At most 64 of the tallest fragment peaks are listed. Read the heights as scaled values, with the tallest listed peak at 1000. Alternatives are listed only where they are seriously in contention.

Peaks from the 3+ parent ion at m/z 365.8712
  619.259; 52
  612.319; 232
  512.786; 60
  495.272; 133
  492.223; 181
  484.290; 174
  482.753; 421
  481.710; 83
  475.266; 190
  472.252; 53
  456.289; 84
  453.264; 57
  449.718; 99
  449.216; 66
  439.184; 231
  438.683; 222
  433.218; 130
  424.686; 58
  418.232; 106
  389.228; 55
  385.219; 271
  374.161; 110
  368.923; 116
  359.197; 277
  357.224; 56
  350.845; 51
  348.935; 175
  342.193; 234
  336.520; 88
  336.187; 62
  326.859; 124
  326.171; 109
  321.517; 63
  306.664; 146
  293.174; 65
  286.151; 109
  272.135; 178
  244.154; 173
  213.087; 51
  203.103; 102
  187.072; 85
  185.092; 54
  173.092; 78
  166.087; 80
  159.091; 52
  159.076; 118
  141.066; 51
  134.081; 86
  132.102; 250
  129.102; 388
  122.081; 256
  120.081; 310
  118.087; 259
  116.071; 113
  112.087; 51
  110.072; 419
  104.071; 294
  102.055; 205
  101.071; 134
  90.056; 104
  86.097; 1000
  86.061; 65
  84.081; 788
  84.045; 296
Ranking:
- RDLVHRQTA, 0.99
Modified residues: none
Elemental formula: C45H78N18O14
Monoisotopic mass: 1094.5945 Da
Intensity explained: 34%
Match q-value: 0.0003
Order not fixed by the main ion series: R1-D2
Labelled peaks:
  619.259; 52 "n/a"
  612.319; 232 "y5"
  512.786; 60 "n/a"
  495.272; 133 "b8-NH3^2"
  492.223; 181 "n/a"
  484.290; 174 "b4"
  482.753; 421 "n/a"
  481.710; 83 "n/a"
  475.266; 190 "y4"
  472.252; 53 "n/a"
  456.289; 84 "a4"
  453.264; 57 "b7^2"
  449.718; 99 "n/a"
  449.216; 66 "n/a"
  439.184; 231 "n/a"
  438.683; 222 "n/a"
  433.218; 130 "n/a"
  424.686; 58 "n/a"
  418.232; 106 "n/a"
  389.228; 55 "b6^2"
  385.219; 271 "b3"
  374.161; 110 "n/a"
  368.923; 116 "n/a"
  359.197; 277 "n/a"
  357.224; 56 "a3"
  350.845; 51 "n/a"
  348.935; 175 "n/a"
  342.193; 234 "n/a"
  336.520; 88 "n/a"
  336.187; 62 "n/a"
  326.859; 124 "n/a"
  326.171; 109 "n/a"
  321.517; 63 "n/a"
  306.664; 146 "y5^2"
  293.174; 65 "n/a"
  286.151; 109 "n/a"
  272.135; 178 "b2"
  244.154; 173 "n/a"
  213.087; 51 "n/a"
  203.103; 102 "n/a"
  187.072; 85 "n/a"
  185.092; 54 "n/a"
  173.092; 78 "y2-H2O"
  166.087; 80 "n/a"
  159.091; 52 "n/a"
  159.076; 118 "n/a"
  141.066; 51 "n/a"
  134.081; 86 "n/a"
  132.102; 250 "n/a"
  129.102; 388 "n/a"
  122.081; 256 "n/a"
  120.081; 310 "n/a"
  118.087; 259 "n/a"
  116.071; 113 "n/a"
  112.087; 51 "R-NH3 immonium"
  110.072; 419 "H immonium"
  104.071; 294 "n/a"
  102.055; 205 "n/a"
  101.071; 134 "Q immonium"
  90.056; 104 "y1"
  86.097; 1000 "L/I immonium"
  86.061; 65 "n/a"
  84.081; 788 "n/a"
  84.045; 296 "Q-NH3 immonium"

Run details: Sample source (organism): Homo sapiens. Sample conditions: strain: HMy2.C1R transfected with HLA-B*40:02; material: B lymphoblastoid cells; extract: HLA class I-bound peptides (W6/32 immunoaffinity, acid elution). Note that the peptides were measured with no protease digestion. MS/MS on Q Exactive, fragmentation by HCD.